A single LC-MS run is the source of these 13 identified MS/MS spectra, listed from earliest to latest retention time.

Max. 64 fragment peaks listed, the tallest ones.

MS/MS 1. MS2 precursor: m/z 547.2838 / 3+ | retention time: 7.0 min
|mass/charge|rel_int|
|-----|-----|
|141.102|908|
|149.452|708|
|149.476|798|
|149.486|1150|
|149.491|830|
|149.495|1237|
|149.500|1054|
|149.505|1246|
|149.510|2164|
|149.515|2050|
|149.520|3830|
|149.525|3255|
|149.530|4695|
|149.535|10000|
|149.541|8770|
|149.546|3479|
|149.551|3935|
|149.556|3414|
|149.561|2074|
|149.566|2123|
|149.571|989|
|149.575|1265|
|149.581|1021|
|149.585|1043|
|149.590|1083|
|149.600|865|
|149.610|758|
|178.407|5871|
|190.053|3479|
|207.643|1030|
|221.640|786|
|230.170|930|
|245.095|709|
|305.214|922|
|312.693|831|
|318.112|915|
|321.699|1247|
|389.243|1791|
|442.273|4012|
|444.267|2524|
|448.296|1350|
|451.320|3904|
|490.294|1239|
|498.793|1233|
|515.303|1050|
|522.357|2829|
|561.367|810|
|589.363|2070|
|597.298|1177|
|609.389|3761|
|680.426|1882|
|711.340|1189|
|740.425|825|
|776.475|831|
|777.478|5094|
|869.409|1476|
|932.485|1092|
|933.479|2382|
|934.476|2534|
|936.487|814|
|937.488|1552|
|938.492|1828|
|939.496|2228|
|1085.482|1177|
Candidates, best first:
  (tmtpro)-HLSEGTNSYATR [high, 90%]
Mods: a TMTpro tag on the N-terminus
Molecular formula: C63[13C]7H111N19[15N]2O24
Precursor mass error: +0.6 ppm
Explained intensity: 10%
Protein's organism: Homo sapiens
Neutral mass: 1638.830 Da
Fragment ions: 221.640 -> b1++, 305.214 -> whole tag, 312.693 -> b3-H2O++, 321.699 -> b3++, 442.273 -> b1, 597.298 -> y5, 711.340 -> y6, 869.409 -> y8, 1085.482 -> y10

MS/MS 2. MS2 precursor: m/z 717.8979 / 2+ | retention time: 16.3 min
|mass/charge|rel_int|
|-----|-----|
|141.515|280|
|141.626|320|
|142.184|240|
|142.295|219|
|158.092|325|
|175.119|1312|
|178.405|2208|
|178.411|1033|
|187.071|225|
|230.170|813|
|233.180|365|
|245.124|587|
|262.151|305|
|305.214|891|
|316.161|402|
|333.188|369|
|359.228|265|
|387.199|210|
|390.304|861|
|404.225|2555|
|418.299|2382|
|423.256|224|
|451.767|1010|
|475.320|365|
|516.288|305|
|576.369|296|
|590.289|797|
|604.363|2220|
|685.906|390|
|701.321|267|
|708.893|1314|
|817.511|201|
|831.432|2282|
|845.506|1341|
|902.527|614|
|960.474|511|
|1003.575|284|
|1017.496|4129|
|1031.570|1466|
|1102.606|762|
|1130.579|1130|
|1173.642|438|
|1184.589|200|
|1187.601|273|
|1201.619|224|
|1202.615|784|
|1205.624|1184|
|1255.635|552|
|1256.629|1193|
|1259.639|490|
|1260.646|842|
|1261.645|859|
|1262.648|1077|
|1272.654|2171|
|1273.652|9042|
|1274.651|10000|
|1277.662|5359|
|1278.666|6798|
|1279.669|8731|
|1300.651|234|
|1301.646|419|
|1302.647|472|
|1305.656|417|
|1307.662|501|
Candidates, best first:
  (tmtpro)-LGELQGEAASR [very high, 99%]
Mods: a TMTpro tag on the N-terminus
Molecular formula: C54[13C]7H104N16[15N]2O21
Precursor mass error: +0.9 ppm
Explained intensity: 31%
Protein's organism: Homo sapiens
Neutral mass: 1433.781 Da
Fragment ions: 158.092 -> y1-NH3, 175.119 -> y1, 245.124 -> y2-NH3, 262.151 -> y2, 305.214 -> whole tag, 316.161 -> y3-NH3, 333.188 -> y3, 387.199 -> y4-NH3, 390.304 -> a1, 404.225 -> y4, 418.299 -> b1, 475.320 -> b2, 576.369 -> a3, 590.289 -> y6, 604.363 -> b3, 701.321 -> y7-NH3, 708.893 -> precursor-H2O++, 817.511 -> a5, 831.432 -> y8, 845.506 -> b5, 902.527 -> b6, 960.474 -> y9, 1003.575 -> a7, 1017.496 -> y10, 1031.570 -> b7, 1102.606 -> b8, 1173.642 -> b9

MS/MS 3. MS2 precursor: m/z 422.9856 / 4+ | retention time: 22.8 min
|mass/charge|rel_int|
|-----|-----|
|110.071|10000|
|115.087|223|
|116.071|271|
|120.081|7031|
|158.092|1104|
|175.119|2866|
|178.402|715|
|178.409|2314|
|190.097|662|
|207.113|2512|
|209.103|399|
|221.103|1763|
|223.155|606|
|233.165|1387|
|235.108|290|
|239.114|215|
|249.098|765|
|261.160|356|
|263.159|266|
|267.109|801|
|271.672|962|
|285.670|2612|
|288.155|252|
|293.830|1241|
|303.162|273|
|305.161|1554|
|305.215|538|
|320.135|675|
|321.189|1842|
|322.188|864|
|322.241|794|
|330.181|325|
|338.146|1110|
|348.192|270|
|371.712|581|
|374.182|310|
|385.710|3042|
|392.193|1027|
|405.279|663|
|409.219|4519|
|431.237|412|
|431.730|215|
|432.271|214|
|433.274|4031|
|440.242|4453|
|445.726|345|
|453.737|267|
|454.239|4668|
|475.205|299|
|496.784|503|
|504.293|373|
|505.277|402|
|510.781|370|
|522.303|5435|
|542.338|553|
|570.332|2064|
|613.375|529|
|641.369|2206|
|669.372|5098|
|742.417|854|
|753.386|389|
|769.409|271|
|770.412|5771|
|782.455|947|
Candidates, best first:
  (tmtpro)-QHAEHIFLSFR [very high, 99%]
Mods: a TMTpro tag on the N-terminus
Molecular formula: C72[13C]7H118N20[15N]2O19
Precursor mass error: +0.8 ppm
Explained intensity: 82%
Protein's organism: Homo sapiens
Neutral mass: 1687.913 Da
Fragment ions: 110.071 -> imm H, 120.081 -> imm F, 158.092 -> y1-NH3, 175.119 -> y1, 207.113 -> int SF-CO, 209.103 -> int HA, 233.165 -> int IF-CO, 235.108 -> int SF, 239.114 -> int EH-CO, 249.098 -> int EH-H2O, 261.160 -> int IF, 267.109 -> int EH, 285.670 -> b2++, 303.162 -> b5+++, 305.161 -> y2-NH3, 305.215 -> whole tag, 320.135 -> int HAE-H2O, 321.189 -> b3++, 322.188 -> y2, 330.181 -> int FLS-H2O, 338.146 -> int HAE, 348.192 -> int FLS, 385.710 -> b4++, 392.193 -> y3-NH3, 405.279 -> a1, 409.219 -> y3, 433.274 -> b1, 445.726 -> b5-NH3++, 454.239 -> b5++, 475.205 -> int HAEH, 504.293 -> y4-H2O, 505.277 -> y4-NH3, 510.781 -> b6++, 522.303 -> y4, 542.338 -> a2, 570.332 -> b2, 613.375 -> a3, 641.369 -> b3, 669.372 -> y5, 742.417 -> a4, 753.386 -> b4-NH3, 770.412 -> b4, 782.455 -> y6

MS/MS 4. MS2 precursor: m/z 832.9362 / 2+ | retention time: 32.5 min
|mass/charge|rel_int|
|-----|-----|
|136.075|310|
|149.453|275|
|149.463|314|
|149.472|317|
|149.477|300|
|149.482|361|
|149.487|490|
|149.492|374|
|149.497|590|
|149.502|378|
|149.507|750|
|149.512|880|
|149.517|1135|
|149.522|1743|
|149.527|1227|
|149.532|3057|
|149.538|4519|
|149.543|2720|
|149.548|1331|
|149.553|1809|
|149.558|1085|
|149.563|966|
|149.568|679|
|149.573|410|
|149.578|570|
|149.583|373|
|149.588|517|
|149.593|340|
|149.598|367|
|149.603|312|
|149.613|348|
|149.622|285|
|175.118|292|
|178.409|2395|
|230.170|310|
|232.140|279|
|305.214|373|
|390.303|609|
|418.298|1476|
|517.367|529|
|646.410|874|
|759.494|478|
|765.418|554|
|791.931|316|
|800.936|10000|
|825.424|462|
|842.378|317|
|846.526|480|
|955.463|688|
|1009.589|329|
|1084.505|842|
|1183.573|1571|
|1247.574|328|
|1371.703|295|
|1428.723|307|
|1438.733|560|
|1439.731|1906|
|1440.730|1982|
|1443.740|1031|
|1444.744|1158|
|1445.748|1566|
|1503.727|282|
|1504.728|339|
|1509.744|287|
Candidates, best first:
  (tmtpro)-IVEISYYNM(ox)GR [high, 90%]
Mods: a TMTpro tag on the N-terminus and oxidation on M9
Molecular formula: C68[13C]7H118N16[15N]2O22S
Precursor mass error: +0.8 ppm
Explained intensity: 32%
Protein's organism: Homo sapiens
Neutral mass: 1663.858 Da
Fragment ions: 136.075 -> imm Y, 175.118 -> y1, 232.140 -> y2, 305.214 -> whole tag, 390.303 -> a1, 418.298 -> b1, 517.367 -> b2, 646.410 -> b3, 759.494 -> b4, 800.936 -> precursor-CH4SO++, 842.378 -> y7-CH4SO, 846.526 -> b5, 955.463 -> y8-CH4SO, 1009.589 -> b6, 1084.505 -> y9-CH4SO, 1183.573 -> y10-CH4SO, 1247.574 -> y10

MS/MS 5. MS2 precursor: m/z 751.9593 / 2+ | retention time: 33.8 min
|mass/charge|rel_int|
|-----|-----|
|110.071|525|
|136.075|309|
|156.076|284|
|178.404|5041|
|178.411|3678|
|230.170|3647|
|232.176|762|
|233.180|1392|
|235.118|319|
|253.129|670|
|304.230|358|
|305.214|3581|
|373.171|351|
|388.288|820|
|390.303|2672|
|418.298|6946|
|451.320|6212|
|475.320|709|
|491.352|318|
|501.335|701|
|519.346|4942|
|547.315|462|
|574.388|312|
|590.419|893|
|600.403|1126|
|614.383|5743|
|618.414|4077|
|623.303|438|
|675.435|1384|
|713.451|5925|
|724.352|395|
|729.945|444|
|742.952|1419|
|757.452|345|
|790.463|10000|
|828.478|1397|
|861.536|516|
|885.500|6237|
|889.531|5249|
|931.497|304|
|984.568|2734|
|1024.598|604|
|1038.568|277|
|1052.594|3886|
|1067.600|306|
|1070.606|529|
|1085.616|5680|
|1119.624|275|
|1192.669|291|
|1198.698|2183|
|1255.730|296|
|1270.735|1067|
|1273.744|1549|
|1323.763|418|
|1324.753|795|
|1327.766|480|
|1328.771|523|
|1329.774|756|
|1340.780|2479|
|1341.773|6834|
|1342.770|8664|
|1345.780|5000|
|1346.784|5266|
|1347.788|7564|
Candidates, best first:
  (tmtpro)-LTVGDVYK(tmtpro) [very high, 99%]
Mods: a TMTpro tag on the N-terminus and a TMTpro tag on K8
Molecular formula: C57[13C]14H117N11[15N]4O19
Precursor mass error: +2.6 ppm
Explained intensity: 56%
Protein's organism: Homo sapiens
Neutral mass: 1501.904 Da
Fragment ions: 136.075 -> imm Y, 305.214 -> whole tag, 373.171 -> int TVGD, 390.303 -> a1, 418.298 -> b1, 451.320 -> y1, 491.352 -> a2, 501.335 -> b2-H2O, 519.346 -> b2, 590.419 -> a3, 600.403 -> b3-H2O, 614.383 -> y2, 618.414 -> b3, 675.435 -> b4, 713.451 -> y3, 742.952 -> precursor-H2O++, 790.463 -> b5, 828.478 -> y4, 861.536 -> a6, 885.500 -> y5, 889.531 -> b6, 984.568 -> y6, 1024.598 -> a7, 1052.594 -> b7, 1067.600 -> y7-H2O, 1085.616 -> y7

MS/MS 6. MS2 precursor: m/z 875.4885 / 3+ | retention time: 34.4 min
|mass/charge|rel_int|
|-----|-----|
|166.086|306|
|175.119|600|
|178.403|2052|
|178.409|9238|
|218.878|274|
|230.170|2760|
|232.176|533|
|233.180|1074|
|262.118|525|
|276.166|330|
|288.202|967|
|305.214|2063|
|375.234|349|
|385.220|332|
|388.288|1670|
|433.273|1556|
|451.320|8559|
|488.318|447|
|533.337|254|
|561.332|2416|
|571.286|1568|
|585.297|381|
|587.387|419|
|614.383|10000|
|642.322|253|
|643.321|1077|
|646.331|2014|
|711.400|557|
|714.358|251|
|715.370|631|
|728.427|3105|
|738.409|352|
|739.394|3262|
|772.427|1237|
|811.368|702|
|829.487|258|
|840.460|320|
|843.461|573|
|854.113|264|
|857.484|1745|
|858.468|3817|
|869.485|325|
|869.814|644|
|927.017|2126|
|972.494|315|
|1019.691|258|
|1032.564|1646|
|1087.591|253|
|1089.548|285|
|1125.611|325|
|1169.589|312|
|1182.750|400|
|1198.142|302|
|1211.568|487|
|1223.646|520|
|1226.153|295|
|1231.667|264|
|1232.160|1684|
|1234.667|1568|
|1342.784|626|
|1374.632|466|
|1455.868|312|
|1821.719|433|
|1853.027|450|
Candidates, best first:
  (tmtpro)-QQPNPGNELC(cam)YK(tmtpro)VIVTR [very high, 99%]
Mods: a TMTpro tag on the N-terminus, carbamidomethylation on C10 and a TMTpro tag on K12
Molecular formula: C103[13C]14H192N28[15N]4O33S
Precursor mass error: +1.3 ppm
Explained intensity: 21%
Protein's organism: Homo sapiens
Neutral mass: 2623.444 Da
Fragment ions: 175.119 -> y1, 276.166 -> y2, 305.214 -> whole tag, 375.234 -> y3, 433.273 -> b1, 488.318 -> y4, 533.337 -> a2, 561.332 -> b2, 587.387 -> y5, 772.427 -> b4, 869.485 -> b5, 869.814 -> precursor-NH3+++, 927.017 -> y13++, 1019.691 -> y6, 1032.564 -> y15++, 1087.591 -> y16-H2O++, 1125.611 -> b14++, 1169.589 -> b8, 1182.750 -> y7, 1342.784 -> y8, 1455.868 -> y9, 1853.027 -> y13

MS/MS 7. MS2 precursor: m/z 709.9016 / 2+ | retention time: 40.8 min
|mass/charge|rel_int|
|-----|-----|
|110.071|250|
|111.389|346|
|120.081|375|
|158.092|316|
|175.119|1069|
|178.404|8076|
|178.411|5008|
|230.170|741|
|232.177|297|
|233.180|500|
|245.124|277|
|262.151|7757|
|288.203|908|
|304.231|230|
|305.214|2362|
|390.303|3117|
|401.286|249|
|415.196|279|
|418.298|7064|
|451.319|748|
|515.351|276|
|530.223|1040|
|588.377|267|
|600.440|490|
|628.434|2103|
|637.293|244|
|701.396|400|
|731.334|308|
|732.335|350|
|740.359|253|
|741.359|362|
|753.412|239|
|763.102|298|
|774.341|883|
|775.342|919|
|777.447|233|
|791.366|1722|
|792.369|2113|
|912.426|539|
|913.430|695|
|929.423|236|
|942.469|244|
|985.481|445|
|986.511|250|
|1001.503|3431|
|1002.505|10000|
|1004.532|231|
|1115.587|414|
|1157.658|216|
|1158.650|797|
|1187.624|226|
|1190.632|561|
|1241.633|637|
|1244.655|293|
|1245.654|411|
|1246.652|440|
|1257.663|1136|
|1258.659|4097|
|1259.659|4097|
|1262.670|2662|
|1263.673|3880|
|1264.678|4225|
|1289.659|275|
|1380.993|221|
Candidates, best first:
  (tmtpro)-LPLPGPYDSR [very high, 99%]
Mods: a TMTpro tag on the N-terminus
Molecular formula: C59[13C]7H104N14[15N]2O18
Precursor mass error: -0.3 ppm
Explained intensity: 35%
Protein's organism: Homo sapiens
Neutral mass: 1417.789 Da
Fragment ions: 158.092 -> y1-NH3, 175.119 -> y1, 245.124 -> y2-NH3, 262.151 -> y2, 305.214 -> whole tag, 390.303 -> a1, 415.196 -> int PGPY, 418.298 -> b1, 515.351 -> b2, 530.223 -> int PGPYD, 600.440 -> a3, 628.434 -> b3, 637.293 -> y5, 774.341 -> y7-NH3, 791.366 -> y7, 1001.503 -> y9, 1157.658 -> b8

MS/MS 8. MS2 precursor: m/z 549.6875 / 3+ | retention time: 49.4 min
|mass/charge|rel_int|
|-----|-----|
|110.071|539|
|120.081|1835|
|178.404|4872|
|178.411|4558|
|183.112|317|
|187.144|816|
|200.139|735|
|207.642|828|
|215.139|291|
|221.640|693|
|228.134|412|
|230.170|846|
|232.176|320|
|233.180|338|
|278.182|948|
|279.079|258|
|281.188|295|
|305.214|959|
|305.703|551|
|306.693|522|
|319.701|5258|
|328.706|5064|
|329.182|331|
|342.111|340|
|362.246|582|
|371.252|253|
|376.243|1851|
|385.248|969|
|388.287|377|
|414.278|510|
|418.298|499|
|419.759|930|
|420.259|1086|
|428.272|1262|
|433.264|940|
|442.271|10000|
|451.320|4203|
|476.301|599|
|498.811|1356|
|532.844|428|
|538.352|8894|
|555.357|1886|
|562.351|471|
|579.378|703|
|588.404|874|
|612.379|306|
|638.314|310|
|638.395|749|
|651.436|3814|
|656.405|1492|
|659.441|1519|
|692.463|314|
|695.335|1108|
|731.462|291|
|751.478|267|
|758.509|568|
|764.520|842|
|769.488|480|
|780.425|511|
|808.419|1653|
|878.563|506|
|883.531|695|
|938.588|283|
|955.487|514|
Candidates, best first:
  (tmtpro)-HLTLNLLSK(tmtpro) [very high, 99%]
Mods: a TMTpro tag on the N-terminus and a TMTpro tag on K9
Molecular formula: C63[13C]14H133N15[15N]4O19
Precursor mass error: +1.8 ppm
Explained intensity: 64%
Protein's organism: Homo sapiens
Neutral mass: 1646.041 Da
Fragment ions: 110.071 -> imm H, 187.144 -> int LT-CO, 200.139 -> int LN-CO, 215.139 -> int LT, 221.640 -> b1++, 228.134 -> int LN, 278.182 -> b2++, 305.214 -> whole tag, 319.701 -> b3-H2O++, 328.706 -> b3++, 329.182 -> int TLN, 376.243 -> b4-H2O++, 385.248 -> b4++, 414.278 -> a1, 433.264 -> b5-H2O++, 442.271 -> b1, 451.320 -> y1, 498.811 -> b6++, 538.352 -> y2, 555.357 -> b2, 638.395 -> b3-H2O, 651.436 -> y3, 656.405 -> b3, 751.478 -> b4-H2O, 764.520 -> y4, 769.488 -> b4, 878.563 -> y5, 883.531 -> b5

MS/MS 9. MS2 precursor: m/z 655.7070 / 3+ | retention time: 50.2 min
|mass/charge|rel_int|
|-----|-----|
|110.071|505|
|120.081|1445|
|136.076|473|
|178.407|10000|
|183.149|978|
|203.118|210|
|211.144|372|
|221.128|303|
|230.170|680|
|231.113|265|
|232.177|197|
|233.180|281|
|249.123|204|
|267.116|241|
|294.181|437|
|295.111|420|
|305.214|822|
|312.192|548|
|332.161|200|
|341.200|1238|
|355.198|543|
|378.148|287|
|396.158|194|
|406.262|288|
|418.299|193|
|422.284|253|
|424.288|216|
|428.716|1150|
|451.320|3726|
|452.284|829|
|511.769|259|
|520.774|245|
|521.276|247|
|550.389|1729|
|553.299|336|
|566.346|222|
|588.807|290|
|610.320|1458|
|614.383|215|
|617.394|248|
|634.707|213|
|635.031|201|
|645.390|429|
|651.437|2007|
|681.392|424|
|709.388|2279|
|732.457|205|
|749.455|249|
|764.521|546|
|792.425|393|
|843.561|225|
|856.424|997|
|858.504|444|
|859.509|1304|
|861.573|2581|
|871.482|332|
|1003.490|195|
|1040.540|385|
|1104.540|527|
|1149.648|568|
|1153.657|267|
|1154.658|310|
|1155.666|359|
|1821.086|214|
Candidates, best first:
  (tmtpro)-TM(ox)GVM(ox)FTPLTVK(tmtpro) [very high, 99%]
Mods: a TMTpro tag on the N-terminus, oxidation on M2, oxidation on M5 and a TMTpro tag on K12
Molecular formula: C76[13C]14H151N15[15N]4O24S2
Precursor mass error: +1.0 ppm
Explained intensity: 47%
Protein's organism: Homo sapiens
Neutral mass: 1964.099 Da
Fragment ions: 120.081 -> imm F, 294.181 -> int TPL-H2O, 305.214 -> whole tag, 312.192 -> int TPL, 378.148 -> int M(ox)FT-H2O, 396.158 -> int M(ox)FT, 406.262 -> b1, 422.284 -> y5-H2O++, 451.320 -> y1, 550.389 -> y2, 553.299 -> b2, 610.320 -> b3, 645.390 -> b4-CH4SO, 651.437 -> y3, 681.392 -> a4, 709.388 -> b4, 764.521 -> y4, 792.425 -> b5-CH4SO, 843.561 -> y5-H2O, 856.424 -> b5, 861.573 -> y5, 1003.490 -> b6, 1040.540 -> b7-CH4SO, 1104.540 -> b7

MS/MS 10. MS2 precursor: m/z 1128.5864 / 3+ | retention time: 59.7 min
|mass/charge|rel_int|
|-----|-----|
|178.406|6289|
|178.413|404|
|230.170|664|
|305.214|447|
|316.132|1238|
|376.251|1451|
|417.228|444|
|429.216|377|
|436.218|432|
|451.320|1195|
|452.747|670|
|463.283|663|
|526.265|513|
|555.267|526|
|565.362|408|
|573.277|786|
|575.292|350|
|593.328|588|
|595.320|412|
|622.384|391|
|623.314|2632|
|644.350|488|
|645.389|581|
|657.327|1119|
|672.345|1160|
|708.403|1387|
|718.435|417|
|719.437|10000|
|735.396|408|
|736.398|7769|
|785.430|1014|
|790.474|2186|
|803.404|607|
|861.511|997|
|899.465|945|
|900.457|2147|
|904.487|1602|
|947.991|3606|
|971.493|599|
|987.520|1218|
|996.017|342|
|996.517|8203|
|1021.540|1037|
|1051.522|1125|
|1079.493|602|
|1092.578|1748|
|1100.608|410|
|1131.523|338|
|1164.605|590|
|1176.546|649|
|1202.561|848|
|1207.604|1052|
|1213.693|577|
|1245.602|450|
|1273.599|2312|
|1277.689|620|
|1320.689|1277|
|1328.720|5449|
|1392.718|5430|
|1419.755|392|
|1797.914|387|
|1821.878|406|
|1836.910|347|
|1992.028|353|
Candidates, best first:
  (tmtpro)-ASC(cam)LPAM(ox)LLDPPPGSHVIDAC(cam)AAPGNK(tmtpro) [very high, 99%]
Mods: a TMTpro tag on the N-terminus, carbamidomethylation on C3, oxidation on M7, carbamidomethylation on C21 and a TMTpro tag on K27
Molecular formula: C134[13C]14H241N35[15N]4O44S3
Precursor mass error: +1.2 ppm
Explained intensity: 75%
Protein's organism: Homo sapiens
Neutral mass: 3382.737 Da
Fragment ions: 305.214 -> whole tag, 316.132 -> int PAM(ox), 376.251 -> b1, 429.216 -> int LPAM(ox), 436.218 -> int PPPGS, 451.320 -> y1, 463.283 -> b2, 565.362 -> y2, 573.277 -> int PPPGSH, 575.292 -> int PPGSHV, 595.320 -> a3, 622.384 -> y3, 623.314 -> b3, 657.327 -> int PAM(ox)LLD, 708.403 -> a4, 719.437 -> y4, 736.398 -> b4, 790.474 -> y5, 861.511 -> y6, 899.465 -> y15++, 904.487 -> b6, 947.991 -> y16++, 987.520 -> y17-H2O++, 996.517 -> y17++, 1021.540 -> y7, 1051.522 -> b7, 1092.578 -> y8, 1100.608 -> b8-CH4SO, 1164.605 -> b8, 1207.604 -> y9, 1213.693 -> b9-CH4SO, 1277.689 -> b9, 1320.689 -> y10, 1328.720 -> b10-CH4SO, 1392.718 -> b10, 1419.755 -> y11, 1797.914 -> y15, 1992.028 -> y17

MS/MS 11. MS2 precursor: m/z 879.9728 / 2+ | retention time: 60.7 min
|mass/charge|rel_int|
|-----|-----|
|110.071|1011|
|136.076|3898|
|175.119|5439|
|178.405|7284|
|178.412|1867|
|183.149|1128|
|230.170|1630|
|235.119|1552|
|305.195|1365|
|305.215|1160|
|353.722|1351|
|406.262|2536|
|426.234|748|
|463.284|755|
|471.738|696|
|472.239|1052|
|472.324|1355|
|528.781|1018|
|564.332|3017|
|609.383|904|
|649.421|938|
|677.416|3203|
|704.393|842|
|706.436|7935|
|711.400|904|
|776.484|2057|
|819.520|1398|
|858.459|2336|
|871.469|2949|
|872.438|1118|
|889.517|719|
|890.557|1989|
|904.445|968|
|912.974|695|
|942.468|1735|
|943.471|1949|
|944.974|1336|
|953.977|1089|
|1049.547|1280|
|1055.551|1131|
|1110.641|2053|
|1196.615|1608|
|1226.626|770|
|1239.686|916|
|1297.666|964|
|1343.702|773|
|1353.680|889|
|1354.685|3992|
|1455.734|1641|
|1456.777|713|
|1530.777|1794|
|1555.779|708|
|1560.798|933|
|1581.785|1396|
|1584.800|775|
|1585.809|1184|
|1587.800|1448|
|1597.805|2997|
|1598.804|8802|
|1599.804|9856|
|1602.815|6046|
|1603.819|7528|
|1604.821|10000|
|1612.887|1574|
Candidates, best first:
  (tmtpro)-TGTFC(cam)ALSTVLER [high, 90%]
Mods: a TMTpro tag on the N-terminus and carbamidomethylation on C5
Molecular formula: C70[13C]7H128N18[15N]2O24S
Precursor mass error: +0.2 ppm
Explained intensity: 14%
Protein's organism: Homo sapiens
Neutral mass: 1757.931 Da
Fragment ions: 175.119 -> y1, 305.215 -> whole tag, 406.262 -> b1, 463.284 -> b2, 564.332 -> b3, 704.393 -> y6, 711.400 -> b4, 942.468 -> b6, 943.471 -> b6 iso1, 1055.551 -> b7, 1353.680 -> y12

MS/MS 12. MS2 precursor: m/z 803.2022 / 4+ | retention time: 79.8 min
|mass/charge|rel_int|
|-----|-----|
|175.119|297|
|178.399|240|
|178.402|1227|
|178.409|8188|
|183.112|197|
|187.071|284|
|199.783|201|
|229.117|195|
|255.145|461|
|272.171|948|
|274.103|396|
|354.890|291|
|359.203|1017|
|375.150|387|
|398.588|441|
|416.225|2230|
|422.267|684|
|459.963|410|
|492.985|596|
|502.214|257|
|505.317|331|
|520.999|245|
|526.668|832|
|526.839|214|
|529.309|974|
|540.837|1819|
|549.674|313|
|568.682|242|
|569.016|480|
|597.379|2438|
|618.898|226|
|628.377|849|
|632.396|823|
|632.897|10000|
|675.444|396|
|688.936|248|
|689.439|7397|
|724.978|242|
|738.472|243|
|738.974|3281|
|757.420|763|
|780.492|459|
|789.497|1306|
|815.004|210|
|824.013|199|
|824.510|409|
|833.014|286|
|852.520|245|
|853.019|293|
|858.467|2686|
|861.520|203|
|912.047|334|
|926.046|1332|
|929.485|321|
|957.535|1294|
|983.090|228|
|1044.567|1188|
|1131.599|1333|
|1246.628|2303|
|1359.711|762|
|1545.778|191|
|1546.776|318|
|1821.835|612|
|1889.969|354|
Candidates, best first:
  (tmtpro)-K(tmtpro)GGGTALAIVTSGELDSSVTEVLGSPR [very high, 99%]
Mods: a TMTpro tag on the N-terminus and a TMTpro tag on K1
Molecular formula: C126[13C]14H239N33[15N]4O47
Precursor mass error: -0.1 ppm
Explained intensity: 71%
Protein's organism: Homo sapiens
Neutral mass: 3208.780 Da
Fragment ions: 175.119 -> y1, 187.071 -> int GE, 229.117 -> int LD, 255.145 -> y2-NH3, 272.171 -> y2, 274.103 -> int SGE, 359.203 -> y3, 375.150 -> int TSGE, 416.225 -> y4, 505.317 -> b5++, 529.309 -> y5, 540.837 -> b6++, 597.379 -> b7++, 628.377 -> y6, 632.897 -> b8++, 689.439 -> b9++, 738.974 -> b10++, 757.420 -> y7, 780.492 -> b11-H2O++, 789.497 -> b11++, 824.013 -> b12-H2O++, 833.014 -> b12++, 852.520 -> b13-H2O++, 853.019 -> b13-H2O++ iso1, 858.467 -> y8, 861.520 -> b13++, 926.046 -> b14++, 957.535 -> y9, 1044.567 -> y10, 1131.599 -> y11, 1246.628 -> y12, 1359.711 -> y13, 1545.778 -> y15, 1546.776 -> y15 iso1

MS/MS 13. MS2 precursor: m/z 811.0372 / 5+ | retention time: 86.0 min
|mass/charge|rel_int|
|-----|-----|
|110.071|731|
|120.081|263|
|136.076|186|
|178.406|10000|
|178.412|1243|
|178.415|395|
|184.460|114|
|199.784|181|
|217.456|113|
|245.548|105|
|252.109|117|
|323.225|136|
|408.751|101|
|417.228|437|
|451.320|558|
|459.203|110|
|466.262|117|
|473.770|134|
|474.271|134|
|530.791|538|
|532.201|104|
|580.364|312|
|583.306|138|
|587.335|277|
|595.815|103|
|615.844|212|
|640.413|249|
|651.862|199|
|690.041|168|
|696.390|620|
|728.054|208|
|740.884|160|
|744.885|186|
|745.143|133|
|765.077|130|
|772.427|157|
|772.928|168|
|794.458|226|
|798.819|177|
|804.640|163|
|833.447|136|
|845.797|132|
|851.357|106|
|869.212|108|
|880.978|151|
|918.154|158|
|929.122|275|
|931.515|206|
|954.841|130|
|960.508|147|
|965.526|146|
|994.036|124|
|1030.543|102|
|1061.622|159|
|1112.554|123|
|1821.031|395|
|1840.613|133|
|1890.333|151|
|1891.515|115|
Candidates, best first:
  (tmtpro)-DYIHINIGALELSANHNILQIVDVC(cam)HDVEK(tmtpro) [high, 90%]
Mods: a TMTpro tag on the N-terminus, carbamidomethylation on C25 and a TMTpro tag on K30
Molecular formula: C167[13C]14H290N44[15N]4O54S
Precursor mass error: +0.1 ppm
Explained intensity: 24%
Protein's organism: Homo sapiens
Neutral mass: 4050.150 Da
Fragment ions: 110.071 -> imm H, 136.076 -> imm Y, 417.228 -> b4++, 451.320 -> y1, 466.262 -> y5++, 473.770 -> b5++, 474.271 -> b5++ iso1, 530.791 -> b6++, 580.364 -> y2, 583.306 -> b2, 587.335 -> b7++, 595.815 -> y7++, 615.844 -> b8++, 696.390 -> b3, 765.077 -> b18+++, 772.427 -> b11++, 772.928 -> b11++ iso1, 794.458 -> y4, 833.447 -> b4, 931.515 -> y5

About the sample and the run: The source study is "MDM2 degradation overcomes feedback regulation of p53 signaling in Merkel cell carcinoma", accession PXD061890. The sample under study is from Homo sapiens. Proteins were proteolysed with trypsin. Data were collected with HCD fragmentation on Orbitrap Fusion Lumos.